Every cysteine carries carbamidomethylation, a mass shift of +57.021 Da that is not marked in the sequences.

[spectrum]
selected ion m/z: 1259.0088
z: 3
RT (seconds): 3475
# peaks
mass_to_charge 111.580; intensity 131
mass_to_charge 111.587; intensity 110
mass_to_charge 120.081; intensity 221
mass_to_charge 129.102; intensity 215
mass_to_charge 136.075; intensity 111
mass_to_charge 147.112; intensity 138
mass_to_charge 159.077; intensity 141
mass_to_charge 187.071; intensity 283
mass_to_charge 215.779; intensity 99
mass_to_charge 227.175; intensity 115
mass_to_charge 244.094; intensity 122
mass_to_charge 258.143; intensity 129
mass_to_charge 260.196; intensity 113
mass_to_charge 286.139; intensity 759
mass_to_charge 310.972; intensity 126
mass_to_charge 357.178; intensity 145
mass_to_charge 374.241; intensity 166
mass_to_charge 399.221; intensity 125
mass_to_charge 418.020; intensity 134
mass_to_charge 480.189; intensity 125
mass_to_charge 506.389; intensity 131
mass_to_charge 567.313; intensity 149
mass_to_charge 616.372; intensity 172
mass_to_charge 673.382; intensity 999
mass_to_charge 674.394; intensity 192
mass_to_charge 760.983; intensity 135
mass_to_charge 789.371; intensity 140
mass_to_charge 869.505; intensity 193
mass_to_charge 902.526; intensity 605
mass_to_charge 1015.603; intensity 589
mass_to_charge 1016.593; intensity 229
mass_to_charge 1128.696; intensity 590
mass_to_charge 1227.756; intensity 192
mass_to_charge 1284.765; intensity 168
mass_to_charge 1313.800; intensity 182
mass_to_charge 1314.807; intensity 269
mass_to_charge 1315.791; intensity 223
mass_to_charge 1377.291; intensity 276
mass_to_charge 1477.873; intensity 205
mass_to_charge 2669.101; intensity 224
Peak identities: 120.081: imm F, 129.102: y(1)-H2O, 136.075: imm Y, 147.112: y(1), 159.077: a(2), 187.071: b(2), 227.175: int LL, 244.094: int DQ, 258.143: a(3), 260.196: y(2), 286.139: b(3), 357.178: int LDQ, 374.241: y(3), 399.221: b(4), 616.372: y(5), 673.382: y(6), 869.505: y(15)^2, 902.526: y(8), 1015.603: y(9), 1128.696: y(10), 1227.756: y(11), 1314.807: y(12), 1477.873: y(13)
Peptide call: DAVLDQYSMWGNKFGVLLFLYSVLLTKGIENIK (0.90)
Formula: C178H276N40O48S
Mass error: -1.6 ppm
Share of listed intensity explained: 70%
Cleavages seen: 15 of 32
Source protein: Ubiquitin carboxyl-terminal hydrolase MINDY-3 (MINDY3, Q9H8M7)
Observed mass: 3774.005 Da
Order not fixed by the main ion series: D1-A2, D5-L18, F19-L20, T26-K27, I29-E30

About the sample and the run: The sample was sourced from Homo sapiens. Proteolytic enzyme: trypsin. Precursor fragmentation: HCD.